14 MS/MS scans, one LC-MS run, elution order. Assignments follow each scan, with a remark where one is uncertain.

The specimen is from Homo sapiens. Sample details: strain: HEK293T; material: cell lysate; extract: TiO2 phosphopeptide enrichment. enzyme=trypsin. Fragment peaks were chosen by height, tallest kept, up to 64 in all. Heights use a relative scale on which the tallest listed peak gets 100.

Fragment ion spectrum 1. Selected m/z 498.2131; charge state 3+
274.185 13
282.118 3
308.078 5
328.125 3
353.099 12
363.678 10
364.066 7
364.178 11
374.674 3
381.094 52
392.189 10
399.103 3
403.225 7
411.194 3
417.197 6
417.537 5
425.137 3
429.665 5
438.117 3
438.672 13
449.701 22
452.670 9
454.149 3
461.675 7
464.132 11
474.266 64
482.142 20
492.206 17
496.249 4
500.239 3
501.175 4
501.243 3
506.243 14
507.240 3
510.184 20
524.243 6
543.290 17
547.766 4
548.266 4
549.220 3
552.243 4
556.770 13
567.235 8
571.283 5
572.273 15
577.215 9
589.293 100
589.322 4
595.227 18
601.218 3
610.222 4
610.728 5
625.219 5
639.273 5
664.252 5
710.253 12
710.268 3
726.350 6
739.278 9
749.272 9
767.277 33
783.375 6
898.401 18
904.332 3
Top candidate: C(cam)C(cam)KGGPDEDAVER (fairly confident, 85%); alternatively none of these (doubtful, 15%)
Ion assignments:
  403.225 y3+
  452.670 b8++
  474.266 y4+
  492.206 precursor-H2O+++
  501.175 b9-H2O++
  510.184 b9++
  571.283 y5-H2O+
  572.273 y5-NH3+
  589.293 y5+
  595.227 b11++
  904.332 b8+

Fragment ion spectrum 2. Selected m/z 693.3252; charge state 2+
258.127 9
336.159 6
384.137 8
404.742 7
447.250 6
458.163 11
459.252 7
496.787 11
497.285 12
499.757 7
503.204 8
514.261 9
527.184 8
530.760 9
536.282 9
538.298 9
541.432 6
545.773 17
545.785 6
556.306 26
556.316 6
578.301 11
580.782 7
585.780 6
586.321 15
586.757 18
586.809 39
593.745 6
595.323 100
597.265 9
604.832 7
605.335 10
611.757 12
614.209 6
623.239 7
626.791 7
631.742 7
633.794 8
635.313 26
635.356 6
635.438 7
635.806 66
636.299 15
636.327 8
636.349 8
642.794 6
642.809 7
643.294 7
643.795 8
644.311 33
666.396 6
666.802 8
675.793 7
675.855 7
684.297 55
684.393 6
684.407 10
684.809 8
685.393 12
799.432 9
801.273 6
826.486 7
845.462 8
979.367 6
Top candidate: TLY(ph)EDKPPNTK (fairly confident, 85%); alternatively T(ph)LYEDKPPNTK (doubtful, 5%)
Ion assignments for the first candidate:
  458.163 b3+
  459.252 y4+
  538.298 y5-H2O+
  556.306 y5+
  611.757 b10-NH3++
  633.794 y10-H2O++
  642.794 y10++
  643.294 y10++ isotope
  643.795 y10++ 2nd isotope
  666.396 y6-H2O+
  684.407 y6+
  684.809 precursor-NH3++
  799.432 y7+

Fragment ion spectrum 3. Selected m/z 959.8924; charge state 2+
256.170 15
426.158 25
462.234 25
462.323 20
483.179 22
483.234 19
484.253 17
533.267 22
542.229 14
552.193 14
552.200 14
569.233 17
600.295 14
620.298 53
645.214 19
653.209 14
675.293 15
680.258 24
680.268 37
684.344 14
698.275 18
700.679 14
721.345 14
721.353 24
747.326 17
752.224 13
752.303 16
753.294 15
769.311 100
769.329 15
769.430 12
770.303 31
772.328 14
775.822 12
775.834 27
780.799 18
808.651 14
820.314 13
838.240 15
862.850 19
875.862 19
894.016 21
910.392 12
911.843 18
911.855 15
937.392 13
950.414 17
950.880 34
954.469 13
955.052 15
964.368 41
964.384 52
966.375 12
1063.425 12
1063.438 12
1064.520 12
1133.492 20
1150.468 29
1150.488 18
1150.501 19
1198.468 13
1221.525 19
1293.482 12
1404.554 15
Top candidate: (pyro)-QQEGGSQASVY(ph)TSATEGR (confident, 99%)
Ion assignments:
  426.158 b4+
  462.234 y4+
  483.179 b5+
  533.267 y5+
  552.200 b6-H2O+
  620.298 y6+
  675.293 y12++
  680.268 b7-H2O+
  698.275 b7+
  721.345 y7+
  747.326 y14++
  769.311 b8+
  775.822 y15++
  937.392 b10-H2O+
  950.880 precursor-H2O++
  964.384 y8+
  1063.438 y9+
  1150.468 y10+
  1221.525 y11+

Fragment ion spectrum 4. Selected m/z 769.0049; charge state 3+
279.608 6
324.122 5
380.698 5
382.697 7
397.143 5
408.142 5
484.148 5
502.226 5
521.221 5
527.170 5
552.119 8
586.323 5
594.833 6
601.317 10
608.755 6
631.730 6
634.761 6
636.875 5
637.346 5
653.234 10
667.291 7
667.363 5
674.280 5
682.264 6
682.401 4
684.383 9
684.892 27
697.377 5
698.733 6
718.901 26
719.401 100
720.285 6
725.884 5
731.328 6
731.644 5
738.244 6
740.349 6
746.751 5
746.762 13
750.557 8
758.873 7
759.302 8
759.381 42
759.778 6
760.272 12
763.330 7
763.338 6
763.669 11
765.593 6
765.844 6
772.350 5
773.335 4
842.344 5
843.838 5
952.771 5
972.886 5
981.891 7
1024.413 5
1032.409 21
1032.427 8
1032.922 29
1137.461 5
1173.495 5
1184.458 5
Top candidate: LKTEEGEIDY(ph)SAEEGENRR (tentative, 55%); alternatively none of these (tentative, 45%)
Ion assignments:
  601.317 b5+
  763.330 precursor-NH3+++
  763.669 precursor-NH3+++ isotope
  773.335 b13++
  843.838 y14-H2O++
  972.886 y16-H2O++
  981.891 y16++
  1032.409 y17++

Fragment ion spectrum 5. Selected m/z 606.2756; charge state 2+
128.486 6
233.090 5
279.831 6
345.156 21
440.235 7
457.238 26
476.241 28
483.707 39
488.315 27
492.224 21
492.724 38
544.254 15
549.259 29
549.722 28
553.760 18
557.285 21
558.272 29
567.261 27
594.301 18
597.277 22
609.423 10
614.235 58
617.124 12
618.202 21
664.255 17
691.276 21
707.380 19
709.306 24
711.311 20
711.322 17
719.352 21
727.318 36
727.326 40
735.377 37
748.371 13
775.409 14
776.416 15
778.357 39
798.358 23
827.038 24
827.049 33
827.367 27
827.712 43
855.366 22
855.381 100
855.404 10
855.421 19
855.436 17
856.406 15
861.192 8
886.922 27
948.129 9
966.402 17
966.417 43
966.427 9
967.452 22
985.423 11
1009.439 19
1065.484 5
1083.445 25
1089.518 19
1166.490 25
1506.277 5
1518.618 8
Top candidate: DIQGALHSY(ph)K (confident, 99%)
Ion assignments:
  483.707 y8-NH3++
  492.224 y8++
  557.285 precursor-H3PO4++
  597.277 precursor-H2O++
  614.235 y4+
  709.306 y5-H2O+
  727.318 y5+
  735.377 b7+
  798.358 y6+
  855.381 y7+
  966.402 y8-NH3+

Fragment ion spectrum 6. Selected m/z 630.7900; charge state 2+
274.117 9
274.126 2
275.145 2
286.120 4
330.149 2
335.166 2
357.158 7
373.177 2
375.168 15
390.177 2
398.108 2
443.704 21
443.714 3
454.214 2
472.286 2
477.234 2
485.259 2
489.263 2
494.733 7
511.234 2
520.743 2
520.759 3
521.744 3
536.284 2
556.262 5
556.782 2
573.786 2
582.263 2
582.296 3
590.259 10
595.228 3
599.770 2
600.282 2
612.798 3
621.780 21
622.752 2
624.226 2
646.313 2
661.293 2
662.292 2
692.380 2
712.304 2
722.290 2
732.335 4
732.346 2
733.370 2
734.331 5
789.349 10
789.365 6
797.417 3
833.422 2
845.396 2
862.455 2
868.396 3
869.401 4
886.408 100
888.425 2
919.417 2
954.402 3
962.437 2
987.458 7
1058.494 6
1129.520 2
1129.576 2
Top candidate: MAATPGAATY(ph)VK (confident, 99%)
Ion assignments:
  274.126 b3+
  357.158 b4-H2O+
  375.168 b4+
  443.704 y8++
  454.214 b5-H2O+
  511.234 b6-H2O+
  520.743 y10-H2O++
  556.262 y11-H2O++
  582.263 b7-H2O+
  590.259 y4+
  600.282 b7+
  621.780 precursor-H2O++
  661.293 y5+
  732.335 y6+
  789.349 y7+
  868.396 y8-H2O+
  886.408 y8+
  987.458 y9+
  1058.494 y10+
  1129.520 y11+

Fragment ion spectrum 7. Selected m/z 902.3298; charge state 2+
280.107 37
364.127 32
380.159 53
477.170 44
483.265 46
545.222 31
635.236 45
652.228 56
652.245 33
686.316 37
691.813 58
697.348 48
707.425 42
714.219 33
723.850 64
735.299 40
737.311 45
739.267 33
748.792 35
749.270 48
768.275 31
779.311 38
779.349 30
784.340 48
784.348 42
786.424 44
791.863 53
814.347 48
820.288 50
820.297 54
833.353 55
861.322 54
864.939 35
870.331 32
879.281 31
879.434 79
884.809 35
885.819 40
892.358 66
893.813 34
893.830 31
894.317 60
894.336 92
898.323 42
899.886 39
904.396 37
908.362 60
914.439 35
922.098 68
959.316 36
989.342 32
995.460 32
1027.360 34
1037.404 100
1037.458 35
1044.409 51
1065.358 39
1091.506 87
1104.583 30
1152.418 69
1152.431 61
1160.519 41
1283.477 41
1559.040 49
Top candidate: FC(cam)NTEDEETM(ox)Y(ph)LR (fairly confident, 90%)
Ion assignments:
  280.107 a2+
  652.245 b5+
  748.792 y11++
  749.270 b6-H2O+
  779.311 y5+
  820.288 y12-NH3++
  879.281 b7-NH3+
  893.813 precursor-NH3++
  894.317 precursor-NH3++ isotope
  908.362 y6+
  1037.404 y7+
  1152.431 y8+

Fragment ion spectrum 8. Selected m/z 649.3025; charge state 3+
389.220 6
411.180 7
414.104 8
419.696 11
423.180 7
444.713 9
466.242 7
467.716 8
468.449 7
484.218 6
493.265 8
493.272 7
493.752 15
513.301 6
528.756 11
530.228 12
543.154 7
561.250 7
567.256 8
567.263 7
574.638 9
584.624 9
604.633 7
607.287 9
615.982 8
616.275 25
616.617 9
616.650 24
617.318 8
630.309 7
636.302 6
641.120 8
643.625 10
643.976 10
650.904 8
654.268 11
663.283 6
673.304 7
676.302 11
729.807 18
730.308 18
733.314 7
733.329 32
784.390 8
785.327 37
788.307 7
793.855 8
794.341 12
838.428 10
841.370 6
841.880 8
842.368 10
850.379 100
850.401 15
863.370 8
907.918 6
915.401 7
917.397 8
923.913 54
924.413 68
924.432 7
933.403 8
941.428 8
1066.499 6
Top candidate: VFLQDHC(cam)LAEGY(ph)GTKK (fairly confident, 90%)
Ion assignments:
  389.220 int. FLQ
  411.180 int. HC(cam)L
  423.180 y7-NH3++
  567.256 y14+++
  607.287 b10++
  616.275 y15+++
  643.625 precursor-NH3+++
  663.283 y11-H2O++
  676.302 y5+
  729.807 y12++
  730.308 y12++ isotope
  733.329 y6+
  785.327 y13-NH3++
  841.370 y14-H2O++
  850.379 y14++
  915.401 y8-H2O+
  923.913 y15++
  924.413 y15++ isotope
  933.403 y8+

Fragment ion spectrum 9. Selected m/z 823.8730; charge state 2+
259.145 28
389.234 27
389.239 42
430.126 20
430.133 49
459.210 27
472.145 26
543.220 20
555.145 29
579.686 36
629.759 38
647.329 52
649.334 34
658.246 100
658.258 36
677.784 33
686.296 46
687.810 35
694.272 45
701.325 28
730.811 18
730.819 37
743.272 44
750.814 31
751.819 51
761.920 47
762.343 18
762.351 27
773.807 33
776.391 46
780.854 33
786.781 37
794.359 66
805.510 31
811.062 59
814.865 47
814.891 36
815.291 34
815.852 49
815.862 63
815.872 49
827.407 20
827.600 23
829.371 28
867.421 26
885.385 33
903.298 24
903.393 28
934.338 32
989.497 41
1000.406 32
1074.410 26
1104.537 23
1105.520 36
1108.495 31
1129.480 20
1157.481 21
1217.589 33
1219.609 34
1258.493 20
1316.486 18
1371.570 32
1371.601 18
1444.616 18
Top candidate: SVY(ph)IDARDEELEK (confident, 99%)
Ion assignments:
  389.239 y3+
  430.133 b3+
  472.145 int. Y(ph)ID
  543.220 b4+
  629.759 b10++
  647.329 y5+
  658.246 b5+
  677.784 b11-NH3++
  686.296 b11++
  730.819 y11++
  750.814 b12++
  762.351 y6+
  814.865 precursor-H2O++
  885.385 b7+
  989.497 y8+
  1000.406 b8+
  1217.589 y10+
  1258.493 b10+
  1371.570 b11+

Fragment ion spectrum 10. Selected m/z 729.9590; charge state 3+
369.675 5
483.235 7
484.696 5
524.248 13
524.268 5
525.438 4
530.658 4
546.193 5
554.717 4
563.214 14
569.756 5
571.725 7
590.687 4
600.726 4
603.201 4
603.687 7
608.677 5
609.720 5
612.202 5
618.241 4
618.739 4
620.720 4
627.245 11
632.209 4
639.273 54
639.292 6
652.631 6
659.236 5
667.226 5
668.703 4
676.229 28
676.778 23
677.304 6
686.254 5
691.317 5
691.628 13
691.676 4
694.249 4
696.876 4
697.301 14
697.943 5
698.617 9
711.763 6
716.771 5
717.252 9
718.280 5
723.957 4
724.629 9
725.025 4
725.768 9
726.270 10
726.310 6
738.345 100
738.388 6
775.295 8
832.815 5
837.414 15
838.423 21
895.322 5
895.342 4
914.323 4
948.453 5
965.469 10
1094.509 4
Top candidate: QTRS(ph)SGS(ph)ETEQVVDFSDR (doubtful, 20%); alternatively QTRS(ph)S(ph)GSETEQVVDFSDR (doubtful, 20%); alternatively QTRSS(ph)GS(ph)ETEQVVDFSDR (doubtful, 20%); alternatively QT(ph)RSSGS(ph)ETEQVVDFSDR (doubtful, 5%); alternatively none of these (doubtful, 35%)
Ion assignments for the first candidate:
  369.675 y6++
  483.235 y8++
  524.248 y4+
  563.214 b10-H3PO4++
  603.201 b10-H2O++
  603.687 b10-NH3++
  612.202 b10++
  627.245 b11-H3PO4++
  639.273 y5+
  667.226 b11-H2O++
  676.229 b11++
  676.778 b12-H3PO4++
  697.301 precursor-H3PO4+++
  717.252 b12-NH3++
  723.957 precursor-H2O+++
  725.768 b12++
  726.270 b12++ isotope
  726.310 b13-H3PO4++
  738.345 y6+
  775.295 b13++
  832.815 b14++
  837.414 y7+
  895.322 b8-H3PO4+
  948.453 y8-NH3+
  965.469 y8+
  1094.509 y9+

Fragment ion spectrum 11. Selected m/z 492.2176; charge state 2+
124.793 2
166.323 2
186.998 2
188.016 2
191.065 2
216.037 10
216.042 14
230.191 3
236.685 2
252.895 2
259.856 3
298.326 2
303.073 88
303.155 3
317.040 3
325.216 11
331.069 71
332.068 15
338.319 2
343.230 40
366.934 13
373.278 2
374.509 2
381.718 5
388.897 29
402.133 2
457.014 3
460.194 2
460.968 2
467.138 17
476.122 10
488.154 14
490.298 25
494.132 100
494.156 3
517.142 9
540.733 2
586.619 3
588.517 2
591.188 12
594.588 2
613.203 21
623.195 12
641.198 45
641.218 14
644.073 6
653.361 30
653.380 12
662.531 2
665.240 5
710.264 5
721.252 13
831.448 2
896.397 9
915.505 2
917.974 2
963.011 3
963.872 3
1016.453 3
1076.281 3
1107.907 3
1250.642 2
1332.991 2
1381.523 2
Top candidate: SY(ph)YFPVK (confident, 98%)
Ion assignments:
  216.042 imm Y(ph)
  303.073 a2+
  331.069 b2+
  343.230 y3+
  476.122 b3-H2O+
  490.298 y4+
  494.132 b3+
  613.203 a4+
  623.195 b4-H2O+
  641.198 b4+
  653.361 y5+
  896.397 y6+

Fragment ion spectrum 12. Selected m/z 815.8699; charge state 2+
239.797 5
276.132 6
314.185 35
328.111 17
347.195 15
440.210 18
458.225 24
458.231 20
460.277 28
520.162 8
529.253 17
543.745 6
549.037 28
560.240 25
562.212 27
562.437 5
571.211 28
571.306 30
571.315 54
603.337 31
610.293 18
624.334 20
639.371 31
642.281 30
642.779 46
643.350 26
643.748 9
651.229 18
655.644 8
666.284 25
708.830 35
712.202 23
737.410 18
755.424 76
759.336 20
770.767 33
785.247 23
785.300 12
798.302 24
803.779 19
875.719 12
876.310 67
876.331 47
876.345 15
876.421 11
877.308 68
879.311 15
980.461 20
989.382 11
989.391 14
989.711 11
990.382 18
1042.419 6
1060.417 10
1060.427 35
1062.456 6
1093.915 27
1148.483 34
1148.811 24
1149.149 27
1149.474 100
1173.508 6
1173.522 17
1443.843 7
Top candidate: TDIQIALPSGC(cam)Y(ph)GR (fairly confident, 85%); alternatively none of these (doubtful, 15%)
Ion assignments:
  440.210 b4-H2O+
  458.225 b4+
  571.306 b5+
  624.334 b6-H2O+
  642.281 y11-H2O++
  642.779 y11-NH3++
  737.410 b7-H2O+
  755.424 b7+
  876.310 y7+
  989.391 y8+
  1042.419 y9-H2O+
  1060.427 y9+
  1173.508 y10+

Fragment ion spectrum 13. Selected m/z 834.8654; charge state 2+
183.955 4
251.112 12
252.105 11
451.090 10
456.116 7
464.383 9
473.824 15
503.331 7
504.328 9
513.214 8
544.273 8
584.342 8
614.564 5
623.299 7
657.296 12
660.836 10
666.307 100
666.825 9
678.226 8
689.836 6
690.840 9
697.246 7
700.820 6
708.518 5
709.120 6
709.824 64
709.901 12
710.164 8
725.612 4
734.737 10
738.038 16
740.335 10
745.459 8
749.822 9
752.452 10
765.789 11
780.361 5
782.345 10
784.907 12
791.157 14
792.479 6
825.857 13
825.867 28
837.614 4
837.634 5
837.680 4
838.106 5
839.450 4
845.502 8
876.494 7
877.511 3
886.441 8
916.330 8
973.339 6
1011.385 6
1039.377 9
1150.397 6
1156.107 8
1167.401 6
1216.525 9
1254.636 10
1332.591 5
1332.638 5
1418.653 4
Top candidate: SYSPY(ph)DMLESIRK (fairly confident, 90%)
Ion assignments:
  456.116 int. PY(ph)D
  503.331 y4+
  666.307 y10++
  700.820 y11-H2O++
  709.824 y11++
  745.459 y6+
  782.345 y12-H2O++
  825.867 precursor-H2O++
  876.494 y7+
  1418.653 y11+

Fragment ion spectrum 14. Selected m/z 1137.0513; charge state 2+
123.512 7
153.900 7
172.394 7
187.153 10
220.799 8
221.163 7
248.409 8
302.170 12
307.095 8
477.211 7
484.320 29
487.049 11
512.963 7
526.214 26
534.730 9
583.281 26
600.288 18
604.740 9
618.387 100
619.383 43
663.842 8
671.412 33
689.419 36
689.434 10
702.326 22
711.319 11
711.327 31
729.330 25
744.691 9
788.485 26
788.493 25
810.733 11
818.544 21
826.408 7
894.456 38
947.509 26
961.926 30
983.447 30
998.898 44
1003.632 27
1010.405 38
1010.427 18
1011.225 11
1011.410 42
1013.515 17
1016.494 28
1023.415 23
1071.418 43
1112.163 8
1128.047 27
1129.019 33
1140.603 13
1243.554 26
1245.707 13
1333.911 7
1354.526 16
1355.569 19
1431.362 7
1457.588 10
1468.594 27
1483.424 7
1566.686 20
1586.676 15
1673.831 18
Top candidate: ELEDLEGY(ph)QNTIVAGSLITK (fairly confident, 85%); alternatively none of these (doubtful, 15%)
Ion assignments:
  600.288 b5+
  618.387 y6+
  671.412 y7-H2O+
  689.419 y7+
  711.319 b6-H2O+
  729.330 b6+
  788.485 y8+
  1128.047 precursor-H2O++
  1354.526 b11-H2O+
  1468.594 b12-NH3+
  1566.686 b13-H2O+
  1673.831 y15+